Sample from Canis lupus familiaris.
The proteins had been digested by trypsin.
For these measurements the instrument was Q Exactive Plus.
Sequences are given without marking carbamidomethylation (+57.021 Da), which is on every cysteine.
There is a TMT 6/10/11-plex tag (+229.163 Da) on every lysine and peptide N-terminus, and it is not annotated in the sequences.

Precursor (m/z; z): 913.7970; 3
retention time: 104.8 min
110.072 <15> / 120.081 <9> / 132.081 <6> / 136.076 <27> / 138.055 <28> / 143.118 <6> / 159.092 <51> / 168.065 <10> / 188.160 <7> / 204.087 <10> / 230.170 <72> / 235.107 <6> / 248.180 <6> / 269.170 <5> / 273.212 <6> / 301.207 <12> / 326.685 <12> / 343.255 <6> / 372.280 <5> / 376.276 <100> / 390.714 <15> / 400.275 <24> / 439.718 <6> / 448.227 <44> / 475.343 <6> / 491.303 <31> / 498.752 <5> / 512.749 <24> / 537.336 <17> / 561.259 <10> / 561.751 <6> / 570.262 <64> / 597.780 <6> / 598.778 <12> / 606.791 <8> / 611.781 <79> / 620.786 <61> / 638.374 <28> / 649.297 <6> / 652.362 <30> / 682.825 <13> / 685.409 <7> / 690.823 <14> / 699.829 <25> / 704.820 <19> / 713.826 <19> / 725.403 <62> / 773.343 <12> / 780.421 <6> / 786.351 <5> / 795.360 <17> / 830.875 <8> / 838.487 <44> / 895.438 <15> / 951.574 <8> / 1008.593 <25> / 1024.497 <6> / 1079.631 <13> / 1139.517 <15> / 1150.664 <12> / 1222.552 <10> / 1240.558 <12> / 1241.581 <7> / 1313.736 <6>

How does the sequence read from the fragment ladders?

The precursor at m/z 913.7970, charge 3+, has a neutral mass of 2738.369 Da.

In the y series, reading runs from the C-terminus and begins at water plus a proton (19.018):
y1 376.276: +357.258 = K(+229.16)
y2 491.303: +115.027 = D
y3 638.374: +147.071 = F
y4 725.403: +87.029 = S
y5 838.487: +113.084 = L/I
y6 951.574: +113.087 = L/I
y7 1008.593: +57.019 = G
y8 1079.631: +71.038 = A
y9 1150.664: +71.033 = A
y10 1313.736: +163.072 = Y
From the last y ion to the whole peptide (MH+): 1425.64 = a gap, not read here

b-ion ladder, read starting at the N-terminus, from a single proton (1.007):
b1 301.207: +300.200 = A with the terminal +229.16
b2 400.275: +99.068 = V
b3 537.336: +137.061 = H
b4 652.362: +115.026 = D
b5 780.421: +128.059 = Q
b7 1024.497: +244.076 = a gap that fits D + E, or M(+15.99) + P (order open)
b8 1139.517: +115.020 = D
b9 1240.558: +101.041 = T

Between the cleavages of b 1240.558 and y 1313.736, by the precursor mass: 186.09 = W

Partial sequence: AVHDQ{244.076}DTWYAAGLLSFDK. L is written for L/I.

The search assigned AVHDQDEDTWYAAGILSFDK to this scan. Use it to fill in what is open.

244.076: DE, 244.070 by calculation
Peptide mass: 2738.359 Da (calculated).

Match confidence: 99%
Ion assignments: [(376.276, "y1 +K"), (491.303, "y2 +D"), (638.374, "y3 +F"), (725.403, "y4 +S"), (838.487, "y5 +L"), (951.574, "y6 +I"), (1008.593, "y7 +G"), (1079.631, "y8 +A"), (1150.664, "y9 +A"), (1313.736, "y10 +Y"), (301.207, "b1 +A"), (400.275, "b2 +V"), (537.336, "b3 +H"), (269.170, "b3++"), (652.362, "b4 +D"), (326.685, "b4++"), (780.421, "b5 +Q"), (390.714, "b5++"), (448.227, "b6++ +D"), (1024.497, "b7 +E"), (512.749, "b7++"), (1139.517, "b8 +D"), (570.262, "b8++"), (1240.558, "b9 +T"), (620.786, "b9++"), (713.826, "b10++ +W"), (795.360, "b11++ +Y"), (830.875, "b12++ +A"), (439.718, "b6-NH3++"), (561.259, "b8-H2O++"), (561.751, "b8-NH3++"), (1222.552, "b9-H2O"), (611.781, "b9-H2O++"), (704.820, "b10-H2O++"), (786.351, "b11-H2O++"), (273.212, "a1"), (372.280, "a2"), (235.107, "int. YA"), (110.072, "immonium H"), (120.081, "immonium F"), (136.076, "immonium Y"), (159.092, "immonium W"), (230.170, "tag ion")]